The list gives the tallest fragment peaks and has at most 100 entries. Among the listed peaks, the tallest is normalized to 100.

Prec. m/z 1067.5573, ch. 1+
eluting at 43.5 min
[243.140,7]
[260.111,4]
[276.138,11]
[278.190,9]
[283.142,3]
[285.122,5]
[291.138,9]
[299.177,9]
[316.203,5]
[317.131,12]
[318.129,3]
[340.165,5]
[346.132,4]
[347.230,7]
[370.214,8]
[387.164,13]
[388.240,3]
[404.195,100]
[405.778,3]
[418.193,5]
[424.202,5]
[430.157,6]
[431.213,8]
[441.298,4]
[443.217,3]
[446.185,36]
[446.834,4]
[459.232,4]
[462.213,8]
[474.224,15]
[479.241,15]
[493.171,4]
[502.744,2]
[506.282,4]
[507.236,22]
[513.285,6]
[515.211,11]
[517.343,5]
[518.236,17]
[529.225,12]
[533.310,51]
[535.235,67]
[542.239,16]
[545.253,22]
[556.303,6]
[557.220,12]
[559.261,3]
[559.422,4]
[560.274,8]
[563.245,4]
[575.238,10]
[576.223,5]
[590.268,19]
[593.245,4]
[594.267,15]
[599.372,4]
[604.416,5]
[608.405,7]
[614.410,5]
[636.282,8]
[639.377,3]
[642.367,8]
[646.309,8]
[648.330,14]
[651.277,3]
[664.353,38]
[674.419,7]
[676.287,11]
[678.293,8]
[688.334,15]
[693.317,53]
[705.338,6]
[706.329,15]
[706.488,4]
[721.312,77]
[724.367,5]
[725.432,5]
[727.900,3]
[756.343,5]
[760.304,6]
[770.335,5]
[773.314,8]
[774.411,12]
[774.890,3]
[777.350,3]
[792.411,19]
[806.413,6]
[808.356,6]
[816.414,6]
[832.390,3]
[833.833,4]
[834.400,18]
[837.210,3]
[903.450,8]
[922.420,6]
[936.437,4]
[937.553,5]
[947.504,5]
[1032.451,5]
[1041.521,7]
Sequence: FQQMWISK - high
Modifications: none | Molecular formula: C50H74N12O12S | Mass error: +21.6 ppm | Intensity explained: 46% | Bonds covered: 5 of 7
Fragment annotation:
276.138 → b2
347.230 → y3
404.195 → b3
431.213 → internal MWI
446.185 → internal QMW
507.236 → a4
533.310 → y4
535.235 → b4
664.353 → y5
693.317 → a5
721.312 → b5
792.411 → y6
806.413 → a6
834.400 → b6

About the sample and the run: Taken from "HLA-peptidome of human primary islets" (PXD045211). Species: Homo sapiens. Conditions of this sample: material: pancreatic islets; clinical group: non-diabetic donor; treatment: none (untreated); extract: HLA class I-bound peptides (W6/32 immunoprecipitation). Enzyme field: none; sample not digested. MS instrument: timsTOF SCP.